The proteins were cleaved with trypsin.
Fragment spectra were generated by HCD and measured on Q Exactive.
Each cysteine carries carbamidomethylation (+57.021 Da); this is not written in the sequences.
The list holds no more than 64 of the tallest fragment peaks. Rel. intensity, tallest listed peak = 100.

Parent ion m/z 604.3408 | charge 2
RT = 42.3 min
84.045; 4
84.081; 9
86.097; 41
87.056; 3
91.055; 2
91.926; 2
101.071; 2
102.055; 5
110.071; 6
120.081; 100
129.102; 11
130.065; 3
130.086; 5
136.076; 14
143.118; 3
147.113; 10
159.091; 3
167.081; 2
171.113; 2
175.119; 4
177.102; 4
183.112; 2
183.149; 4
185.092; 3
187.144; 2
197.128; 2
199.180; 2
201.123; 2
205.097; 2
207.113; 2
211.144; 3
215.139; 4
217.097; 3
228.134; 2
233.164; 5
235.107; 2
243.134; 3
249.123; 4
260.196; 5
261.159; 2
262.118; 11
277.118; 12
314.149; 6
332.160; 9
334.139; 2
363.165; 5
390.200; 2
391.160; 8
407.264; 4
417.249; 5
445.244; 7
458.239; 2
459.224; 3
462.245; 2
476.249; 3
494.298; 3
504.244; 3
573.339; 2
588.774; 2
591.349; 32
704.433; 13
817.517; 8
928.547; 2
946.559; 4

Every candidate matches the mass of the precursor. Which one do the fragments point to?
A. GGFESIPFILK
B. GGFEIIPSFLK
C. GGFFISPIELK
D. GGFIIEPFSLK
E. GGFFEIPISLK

The answer is B.

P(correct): 99%
Fragment ions:
84.045 imm(E-H2O)
84.081 imm(K-NH3)
86.097 imm(L/I)
87.056 a(2)
102.055 imm(E)
120.081 imm(F)
129.102 y(1)-H2O
130.086 y(1)-NH3
147.113 y(1)
167.081 internal PS-H2O
177.102 internal GF-CO
183.149 internal IP-CO
185.092 internal PS
205.097 internal GF
207.113 internal SF-CO
211.144 internal IP
215.139 internal EI-CO
217.097 internal SF-H2O
233.164 internal FL-CO
235.107 internal SF
243.134 internal EI
249.123 internal FE-CO
260.196 y(2)
261.159 internal FL
262.118 b(3)
277.118 internal FE
314.149 internal PSF-H2O
332.160 internal PSF
334.139 internal GFE
363.165 a(4)
390.200 internal FEI
391.160 b(4)
407.264 y(3)
445.244 internal IPSF
476.249 a(5)
494.298 y(4)
504.244 b(5)
573.339 y(5)-H2O
591.349 y(5)
704.433 y(6)
817.517 y(7)
928.547 y(8)-H2O
946.559 y(8)